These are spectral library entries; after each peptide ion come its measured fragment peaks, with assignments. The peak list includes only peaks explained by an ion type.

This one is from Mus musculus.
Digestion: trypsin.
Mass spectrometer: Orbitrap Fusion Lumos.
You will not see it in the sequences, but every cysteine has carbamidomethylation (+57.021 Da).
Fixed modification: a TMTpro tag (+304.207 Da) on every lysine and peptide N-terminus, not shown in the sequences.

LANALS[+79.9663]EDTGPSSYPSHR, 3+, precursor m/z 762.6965
```
110.071/1753 (H immonium)
136.075/1288 (Y immonium)
155.081/879 (GP internal)
157.097/918 (PS-CO internal)
175.119/3625 (y1)
185.092/1017 (PS internal)
305.214/3929 (cleaved tag)
390.303/939 (a1)
399.210/915 (y3)
418.298/3668 (b1)
465.724/985 (y8^2+)
478.254/1532 (y4-H2O)
479.235/1244 (y4-NH3)
489.335/3617 (b2)
494.236/1172 (y9^2+)
496.262/10000 (y4)
603.378/8837 (b3)
646.421/1013 (a4)
659.326/2952 (y5)
674.415/7668 (b4)
730.043/805 (parent-H3PO4^3+)
746.358/4980 (y6)
787.500/1867 (b5)
833.390/3467 (y7)
856.519/1310 (b6-H3PO4)
930.442/8393 (y8)
985.562/1167 (b7-H3PO4)
987.465/8903 (y9)
1088.512/5179 (y10)
1100.588/1721 (b8-H3PO4)
1201.636/1537 (b9-H3PO4)
1203.539/2151 (y11)
1258.659/1642 (b10-H3PO4)
1401.600/1307 (y13-H3PO4)
```
Reliability: almost certain, 99%